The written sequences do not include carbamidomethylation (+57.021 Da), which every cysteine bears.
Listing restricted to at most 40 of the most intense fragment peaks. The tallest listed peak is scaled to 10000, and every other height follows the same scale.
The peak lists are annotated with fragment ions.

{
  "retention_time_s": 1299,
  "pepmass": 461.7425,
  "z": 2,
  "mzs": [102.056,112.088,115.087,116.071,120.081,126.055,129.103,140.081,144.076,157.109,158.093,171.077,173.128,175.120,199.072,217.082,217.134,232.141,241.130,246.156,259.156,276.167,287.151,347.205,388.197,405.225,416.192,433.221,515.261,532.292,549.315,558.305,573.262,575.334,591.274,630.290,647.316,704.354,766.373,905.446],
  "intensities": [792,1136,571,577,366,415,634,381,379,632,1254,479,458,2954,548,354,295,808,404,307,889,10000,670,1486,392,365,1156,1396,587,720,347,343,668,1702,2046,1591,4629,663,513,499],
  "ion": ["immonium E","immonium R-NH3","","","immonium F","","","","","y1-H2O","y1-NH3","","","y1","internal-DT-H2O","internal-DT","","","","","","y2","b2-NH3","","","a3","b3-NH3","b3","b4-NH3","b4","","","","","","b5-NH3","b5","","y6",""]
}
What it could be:
* RFEVDTR (very strong)
Calculated monoisotopic mass: 921.4668 Da; Matched intensity: 67%; Cleavages seen: 5 of 6; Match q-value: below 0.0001; Protein match: NAD-dependent epimerase/dehydratase domain-containing protein (HMPREF9195_00877, A0AA87NRU9); Residues: 159-165; Observed mass: 921.470 Da; Stretches of unproven order: F2-E3

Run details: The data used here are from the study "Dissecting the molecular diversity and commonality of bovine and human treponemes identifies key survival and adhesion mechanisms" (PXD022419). Sample details: material: cell pellet. Digest: trypsin. MS instrument: Q Exactive.